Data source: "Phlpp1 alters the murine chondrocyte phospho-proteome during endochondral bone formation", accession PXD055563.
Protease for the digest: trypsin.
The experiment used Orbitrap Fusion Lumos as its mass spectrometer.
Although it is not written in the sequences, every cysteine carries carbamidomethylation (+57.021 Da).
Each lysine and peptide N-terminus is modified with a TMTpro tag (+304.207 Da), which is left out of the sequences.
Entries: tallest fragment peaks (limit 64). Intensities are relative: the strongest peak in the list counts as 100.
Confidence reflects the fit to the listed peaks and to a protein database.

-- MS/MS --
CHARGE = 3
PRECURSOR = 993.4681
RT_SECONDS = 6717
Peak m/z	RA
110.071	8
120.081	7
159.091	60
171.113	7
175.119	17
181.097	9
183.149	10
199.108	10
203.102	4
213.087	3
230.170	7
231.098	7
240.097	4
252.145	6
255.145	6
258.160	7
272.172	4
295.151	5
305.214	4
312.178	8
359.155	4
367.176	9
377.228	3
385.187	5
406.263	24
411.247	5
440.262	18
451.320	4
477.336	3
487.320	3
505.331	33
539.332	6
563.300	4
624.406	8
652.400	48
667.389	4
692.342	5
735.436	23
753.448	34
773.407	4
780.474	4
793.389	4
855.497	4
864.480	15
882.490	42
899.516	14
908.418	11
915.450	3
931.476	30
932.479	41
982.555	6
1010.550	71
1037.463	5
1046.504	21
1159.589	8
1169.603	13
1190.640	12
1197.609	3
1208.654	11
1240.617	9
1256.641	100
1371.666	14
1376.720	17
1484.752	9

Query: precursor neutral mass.
From (m/z − 1.00728) × 3 we get 2977.382 Da.

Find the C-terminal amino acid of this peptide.
Arginine, written R.

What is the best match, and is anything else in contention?
EEETDENETEWLMEEIQVPAPR [firm]

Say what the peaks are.
159.091: imm. W
175.119: y1
255.145: y2-NH3
272.172: y2
305.214: tag ion
406.263: a1
440.262: y4
539.332: y5
563.300: b2
667.389: y6
692.342: b3
780.474: y7
793.389: b4
908.418: b5
1037.463: b6
1169.603: y10
Apparently also in the isolation window: TVFTEQPTWVIDPIDGTTNFVHR, 3+, precursor 993.18. Ions: y2 312.178, y3 411.247, b2 505.331, b3 652.400, b4 753.448, y6 773.407, b5 882.490, y8 931.476, b6 1010.550, y9 1046.504, y10 1159.589, b8 1208.654, y11 1256.641, y12 1371.666, y13 1484.752